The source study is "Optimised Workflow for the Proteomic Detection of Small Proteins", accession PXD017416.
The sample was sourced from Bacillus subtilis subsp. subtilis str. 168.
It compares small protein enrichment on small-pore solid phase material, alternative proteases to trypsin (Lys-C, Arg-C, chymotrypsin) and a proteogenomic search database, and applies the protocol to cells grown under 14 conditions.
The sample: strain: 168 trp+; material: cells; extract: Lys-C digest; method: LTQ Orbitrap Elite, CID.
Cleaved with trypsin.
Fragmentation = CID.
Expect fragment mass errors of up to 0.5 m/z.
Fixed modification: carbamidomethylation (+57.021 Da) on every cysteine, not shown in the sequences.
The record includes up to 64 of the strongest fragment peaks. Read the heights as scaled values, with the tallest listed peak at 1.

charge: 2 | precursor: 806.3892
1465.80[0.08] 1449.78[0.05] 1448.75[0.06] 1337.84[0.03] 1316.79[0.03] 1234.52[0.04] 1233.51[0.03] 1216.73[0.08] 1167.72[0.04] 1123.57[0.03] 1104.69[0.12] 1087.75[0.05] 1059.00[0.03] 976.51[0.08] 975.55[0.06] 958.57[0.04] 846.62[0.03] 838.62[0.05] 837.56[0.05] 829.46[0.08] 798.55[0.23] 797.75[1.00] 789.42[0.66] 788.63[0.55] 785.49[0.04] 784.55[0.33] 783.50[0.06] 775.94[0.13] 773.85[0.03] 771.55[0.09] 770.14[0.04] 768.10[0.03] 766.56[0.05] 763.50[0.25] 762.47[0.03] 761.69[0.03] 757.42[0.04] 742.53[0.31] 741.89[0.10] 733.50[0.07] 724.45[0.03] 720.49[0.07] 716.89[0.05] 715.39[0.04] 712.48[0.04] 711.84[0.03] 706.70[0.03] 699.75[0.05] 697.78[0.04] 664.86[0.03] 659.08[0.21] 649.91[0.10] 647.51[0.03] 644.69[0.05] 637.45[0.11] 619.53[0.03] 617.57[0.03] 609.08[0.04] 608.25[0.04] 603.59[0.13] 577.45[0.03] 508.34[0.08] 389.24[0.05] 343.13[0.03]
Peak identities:
y4 508.34
y5 637.45
y6 766.56
y10++ 603.59
y12++ 742.53
b6 733.50
b7 846.62
b8 975.55
b9 1104.69
b12 1465.80
b3-H2O 389.24
b6-H2O 715.39
b7-NH3 829.46
b8-NH3 958.57
b10-NH3 1216.73
b11-H2O 1316.79
b11-H2O++ 659.08
b12-NH3 1448.75
precursor-H2O++ 797.75
b12-NH3 iso1 1449.78
Proposed sequence: QYDRLGLEEETMK, almost certain
PTMs: none | Elemental formula: C68H110N18O25S | Monoisotopic mass: 1610.7610 Da | Backbone bonds with an ion: 7 of 12 | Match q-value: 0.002 | Protein: HPr kinase/phosphorylase (hprK, O34483) | Residues: 240-252 | Protein's organism: Bacillus subtilis | Neutral mass: 1610.764 Da | Order taken from the database: Y2-D3, R4-G6, E10-M12